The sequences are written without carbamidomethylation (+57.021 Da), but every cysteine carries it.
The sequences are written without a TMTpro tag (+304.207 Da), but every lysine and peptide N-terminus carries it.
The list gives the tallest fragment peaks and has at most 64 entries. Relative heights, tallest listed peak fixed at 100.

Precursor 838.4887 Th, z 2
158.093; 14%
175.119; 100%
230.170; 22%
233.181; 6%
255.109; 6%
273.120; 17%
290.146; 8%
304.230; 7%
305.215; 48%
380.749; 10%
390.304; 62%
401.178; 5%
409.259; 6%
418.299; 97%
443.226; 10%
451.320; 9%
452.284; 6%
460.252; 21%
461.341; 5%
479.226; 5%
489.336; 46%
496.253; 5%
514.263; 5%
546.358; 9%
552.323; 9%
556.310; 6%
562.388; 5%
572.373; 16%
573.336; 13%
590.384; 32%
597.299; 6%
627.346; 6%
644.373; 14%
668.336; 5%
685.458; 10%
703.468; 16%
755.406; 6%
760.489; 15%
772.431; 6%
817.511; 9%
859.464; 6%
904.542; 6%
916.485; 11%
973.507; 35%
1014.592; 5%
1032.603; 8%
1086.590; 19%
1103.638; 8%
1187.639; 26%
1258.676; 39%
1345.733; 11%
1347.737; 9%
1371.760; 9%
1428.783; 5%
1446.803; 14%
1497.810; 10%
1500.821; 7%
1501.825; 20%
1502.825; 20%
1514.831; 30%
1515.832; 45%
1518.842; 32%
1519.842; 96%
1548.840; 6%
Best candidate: LATLGGSQALGLDR
Reliability: 0.99
Alternatives: n/a
Molecular formula: C66[13C]7H127N19[15N]2O23
Calculated mass: 1674.9589 Da
Precursor mass error: +2.3 ppm
Bond coverage: 12 of 13
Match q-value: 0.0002
Protein's organism: Rattus norvegicus
Fragment matches: 175.119 y1, 418.299 b1, 390.304 a1, 305.215 intact tag, 489.336 b2, 1258.676 y13, 973.507 y10, 590.384 b3, 1187.639 y12, 460.252 y4, 1086.590 y11, 273.120 y2-NH3, 572.373 b3-H2O, 703.468 b4, 760.489 b5, 644.373 y6, 158.093 y1-NH3, 573.336 y5, 916.485 y9, 443.226 y4-NH3, 685.458 b4-H2O, 817.511 b6, 1103.638 b9, 1032.603 b8, 290.146 y2, 755.406 y7-NH3, 556.310 y5-NH3, 859.464 y8, 904.542 b7, 627.346 y6-NH3, 772.431 y7, 562.388 a3, 461.341 a2, 1014.592 b8-H2O

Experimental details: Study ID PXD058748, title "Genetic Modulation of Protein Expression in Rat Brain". Species of origin: Rattus norvegicus. Conditions of this sample: material: whole brain. The proteins had been digested by trypsin. Fragmentation: HCD; instrument: Orbitrap Fusion.